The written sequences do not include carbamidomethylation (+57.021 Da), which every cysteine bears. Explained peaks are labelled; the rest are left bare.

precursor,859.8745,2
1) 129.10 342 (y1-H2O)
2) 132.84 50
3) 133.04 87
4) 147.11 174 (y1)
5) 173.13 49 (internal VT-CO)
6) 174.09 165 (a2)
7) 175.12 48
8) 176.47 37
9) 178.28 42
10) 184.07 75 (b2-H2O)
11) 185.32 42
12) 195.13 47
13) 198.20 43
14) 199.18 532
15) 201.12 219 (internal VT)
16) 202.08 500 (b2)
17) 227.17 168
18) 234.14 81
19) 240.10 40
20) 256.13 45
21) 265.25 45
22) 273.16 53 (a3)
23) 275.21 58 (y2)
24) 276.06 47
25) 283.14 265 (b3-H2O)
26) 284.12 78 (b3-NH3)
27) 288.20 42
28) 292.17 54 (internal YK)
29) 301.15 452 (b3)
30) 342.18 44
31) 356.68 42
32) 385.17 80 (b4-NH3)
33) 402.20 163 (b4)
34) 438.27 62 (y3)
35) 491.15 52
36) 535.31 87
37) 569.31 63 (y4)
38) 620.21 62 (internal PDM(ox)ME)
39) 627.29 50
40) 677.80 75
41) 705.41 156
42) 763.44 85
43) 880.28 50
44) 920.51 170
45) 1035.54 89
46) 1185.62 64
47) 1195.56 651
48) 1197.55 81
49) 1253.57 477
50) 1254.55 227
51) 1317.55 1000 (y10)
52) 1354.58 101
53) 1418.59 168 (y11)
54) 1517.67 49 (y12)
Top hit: NSVTPDM(ox)MEEMYKK
P(correct): 50%
Also possible: NSVTPDMM(ox)EEMYKK 50%
Protein match: Large ribosomal subunit protein uL18 (RPL5, P46777)
Location: 229-242
Protein's organism: Homo sapiens
Neutral mass: 1717.734 Da

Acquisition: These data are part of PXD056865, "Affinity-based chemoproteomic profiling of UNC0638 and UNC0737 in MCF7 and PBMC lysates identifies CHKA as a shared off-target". Sample origin: Homo sapiens. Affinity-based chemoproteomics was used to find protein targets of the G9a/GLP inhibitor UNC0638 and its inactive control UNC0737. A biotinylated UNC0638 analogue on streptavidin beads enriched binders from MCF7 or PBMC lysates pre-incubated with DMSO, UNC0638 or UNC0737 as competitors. Cleavage enzyme: trypsin. The experiment used Q Exactive as its mass spectrometer. The peak lists were processed by MaxQuant, which moves fragments of known charge to their 1+ m/z.